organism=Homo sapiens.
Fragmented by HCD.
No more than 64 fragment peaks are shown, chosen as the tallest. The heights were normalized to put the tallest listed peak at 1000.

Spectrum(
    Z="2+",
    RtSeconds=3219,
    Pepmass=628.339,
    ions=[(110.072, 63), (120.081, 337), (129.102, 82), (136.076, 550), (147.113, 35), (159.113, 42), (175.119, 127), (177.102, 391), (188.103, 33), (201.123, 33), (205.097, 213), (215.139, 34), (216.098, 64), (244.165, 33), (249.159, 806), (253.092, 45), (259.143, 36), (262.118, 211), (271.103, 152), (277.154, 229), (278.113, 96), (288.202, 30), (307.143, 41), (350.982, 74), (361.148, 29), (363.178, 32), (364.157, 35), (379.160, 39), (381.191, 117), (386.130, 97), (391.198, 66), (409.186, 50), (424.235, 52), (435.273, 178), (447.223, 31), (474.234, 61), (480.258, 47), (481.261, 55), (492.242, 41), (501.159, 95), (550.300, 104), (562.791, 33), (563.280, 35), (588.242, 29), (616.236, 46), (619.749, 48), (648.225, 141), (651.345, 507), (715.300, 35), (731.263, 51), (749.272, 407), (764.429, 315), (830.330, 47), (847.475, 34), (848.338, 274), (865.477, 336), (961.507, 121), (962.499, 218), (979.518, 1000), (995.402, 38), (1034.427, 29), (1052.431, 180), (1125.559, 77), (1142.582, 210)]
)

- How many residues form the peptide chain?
  The peptide is 10 residues long.

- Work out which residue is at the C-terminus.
  R = arginine.

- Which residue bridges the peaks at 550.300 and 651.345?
  The residue matching the gap of 101.045 is threonine (T), residue mass 101.048.

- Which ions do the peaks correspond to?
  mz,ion
175.12,y1
288.20,y2
435.27,y3
550.30,y4
651.35,y5
764.43,y6
865.48,y7
979.52,y8
1142.58,y9
277.15,b2
391.20,b3
492.24,b4
424.24,y7-H2O 2+
961.51,y8-H2O
962.50,y8-NH3
481.26,y8-H2O 2+
1125.56,y9-NH3
562.79,y9-H2O 2+
563.28,y9-NH3 2+
259.14,b2-H2O
474.23,b4-H2O
249.16,a2
188.10,int NT-CO
215.14,int TL
216.10,int NT
278.11,int YN
361.15,int YNT-H2O
379.16,int YNT
120.08,imm(F)
136.08,imm(Y)

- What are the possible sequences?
  IYNTLTDFIR
Confidence: very high

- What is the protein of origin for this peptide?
  Threonine--tRNA ligase 2, cytoplasmic (TARS3, A2RTX5), residues 431 to 440.

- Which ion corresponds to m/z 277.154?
  mz=277.154; ion=b2; description=the first 2 residues (IY), charge 1+